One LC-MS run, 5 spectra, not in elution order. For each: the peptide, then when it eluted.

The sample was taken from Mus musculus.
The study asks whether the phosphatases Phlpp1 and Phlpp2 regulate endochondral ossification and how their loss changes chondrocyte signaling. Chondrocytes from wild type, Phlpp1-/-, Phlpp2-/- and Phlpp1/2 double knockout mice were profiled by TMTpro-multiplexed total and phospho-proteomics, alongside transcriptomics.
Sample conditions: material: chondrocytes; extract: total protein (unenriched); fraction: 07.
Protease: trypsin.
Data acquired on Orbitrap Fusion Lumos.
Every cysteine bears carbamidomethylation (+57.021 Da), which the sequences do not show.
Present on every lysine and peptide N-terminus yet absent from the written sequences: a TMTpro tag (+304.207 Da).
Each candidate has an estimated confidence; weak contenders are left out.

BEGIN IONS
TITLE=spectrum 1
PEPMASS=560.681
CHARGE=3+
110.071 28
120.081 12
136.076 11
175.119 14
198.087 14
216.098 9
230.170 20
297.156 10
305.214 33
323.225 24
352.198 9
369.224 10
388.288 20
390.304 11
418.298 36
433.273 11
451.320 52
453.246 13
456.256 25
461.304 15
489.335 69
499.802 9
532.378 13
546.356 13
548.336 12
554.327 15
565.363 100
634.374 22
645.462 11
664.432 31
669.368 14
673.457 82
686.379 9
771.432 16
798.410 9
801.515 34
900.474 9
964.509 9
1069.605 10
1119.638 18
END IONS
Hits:
  LAALQNTVNK	0.99
Matched peaks: 198.09 (int. NT-H2O), 216.10 (int. NT), 305.21 (intact tag), 390.30 (a1), 418.30 (b1), 451.32 (y1), 489.34 (b2), 532.38 (a3), 548.34 (y2-NH3), 565.36 (y2), 645.46 (a4), 664.43 (y3), 673.46 (b4), 801.52 (b5)
Recorded at 80.8 min

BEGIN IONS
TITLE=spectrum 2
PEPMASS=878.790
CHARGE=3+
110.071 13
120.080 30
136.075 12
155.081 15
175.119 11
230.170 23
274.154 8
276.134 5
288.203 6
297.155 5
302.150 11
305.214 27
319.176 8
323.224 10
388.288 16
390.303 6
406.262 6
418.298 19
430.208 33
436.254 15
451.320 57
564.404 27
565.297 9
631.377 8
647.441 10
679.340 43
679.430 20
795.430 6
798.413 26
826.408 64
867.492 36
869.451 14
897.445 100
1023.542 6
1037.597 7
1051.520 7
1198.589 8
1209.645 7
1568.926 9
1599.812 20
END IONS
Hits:
  MENFAPGFQVGDGIGMDLK	0.99
Matched peaks: 120.08 (imm. F), 155.08 (int. PG), 276.13 (int. FQ), 302.15 (int. PGF), 305.21 (intact tag), 430.21 (int. NFAP), 436.25 (b1), 451.32 (y1), 564.40 (y2), 565.30 (b2), 679.34 (b3), 679.43 (y3), 798.41 (a4), 826.41 (b4), 867.49 (y5), 869.45 (a5), 897.45 (b5), 1037.60 (y7), 1051.52 (b7), 1198.59 (b8), 1209.65 (y9)
Recorded at 113.0 min

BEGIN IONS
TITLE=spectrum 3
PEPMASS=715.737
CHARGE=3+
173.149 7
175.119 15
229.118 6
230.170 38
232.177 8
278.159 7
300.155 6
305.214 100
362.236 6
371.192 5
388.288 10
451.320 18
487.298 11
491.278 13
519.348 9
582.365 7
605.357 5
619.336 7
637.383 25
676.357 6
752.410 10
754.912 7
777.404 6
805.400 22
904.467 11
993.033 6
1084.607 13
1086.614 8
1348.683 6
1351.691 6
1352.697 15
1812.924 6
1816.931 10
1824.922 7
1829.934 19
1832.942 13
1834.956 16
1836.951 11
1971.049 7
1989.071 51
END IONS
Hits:
  GEQGEVGKDGEK	0.99
Matched peaks: 305.21 (intact tag), 362.24 (b1), 451.32 (y1), 491.28 (b2), 605.36 (int. GKD), 619.34 (b3), 637.38 (y3), 676.36 (b4), 752.41 (y4), 754.91 (b9^2+), 777.40 (a5), 805.40 (b5), 904.47 (b6)
Recorded at 42.4 min

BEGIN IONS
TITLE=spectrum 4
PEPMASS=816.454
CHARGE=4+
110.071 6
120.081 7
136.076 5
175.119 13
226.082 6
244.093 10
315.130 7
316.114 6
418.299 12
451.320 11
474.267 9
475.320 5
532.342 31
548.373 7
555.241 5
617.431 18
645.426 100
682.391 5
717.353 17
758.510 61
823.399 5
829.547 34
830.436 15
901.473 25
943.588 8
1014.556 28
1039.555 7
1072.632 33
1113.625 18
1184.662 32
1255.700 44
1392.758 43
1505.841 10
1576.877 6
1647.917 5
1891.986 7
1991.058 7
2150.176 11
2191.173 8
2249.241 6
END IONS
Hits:
  IGGILANELSVDEAALHAAVIAINEAIDR	0.99
Matched peaks: 110.07 (imm. H), 175.12 (y1), 226.08 (int. NE-H2O), 244.09 (int. NE), 315.13 (int. ANE), 316.11 (int. DEA), 418.30 (b1), 474.27 (y4), 475.32 (b2), 532.34 (b3), 617.43 (a4), 645.43 (b4), 717.35 (y6), 758.51 (b5), 829.55 (b6), 830.44 (y7), 901.47 (y8), 943.59 (b7), 1014.56 (y9), 1039.56 (y20^2+), 1072.63 (b8), 1113.63 (y10), 1184.66 (y11), 1255.70 (y12), 1392.76 (y13), 1505.84 (y14), 1576.88 (y15), 1647.92 (y16), 1891.99 (y18), 1991.06 (y19), 2150.18 (b19), 2191.17 (y21), 2249.24 (b20)
Recorded at 134.0 min

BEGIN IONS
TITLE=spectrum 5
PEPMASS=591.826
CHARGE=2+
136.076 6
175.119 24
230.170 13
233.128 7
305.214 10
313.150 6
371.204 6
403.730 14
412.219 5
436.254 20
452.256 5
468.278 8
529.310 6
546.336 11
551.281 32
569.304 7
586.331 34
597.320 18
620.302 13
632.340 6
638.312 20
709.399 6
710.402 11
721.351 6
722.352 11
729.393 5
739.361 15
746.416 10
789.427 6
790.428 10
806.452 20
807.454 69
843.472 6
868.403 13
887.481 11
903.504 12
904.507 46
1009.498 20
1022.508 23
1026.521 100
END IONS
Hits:
  YEPTNVR	0.85
  other	0.15
Matched peaks: 136.08 (imm. Y), 175.12 (y1), 305.21 (intact tag), 371.20 (y3-NH3), 468.28 (b1), 569.30 (y5-NH3), 586.33 (y5), 597.32 (b2)
Recorded at 42.1 min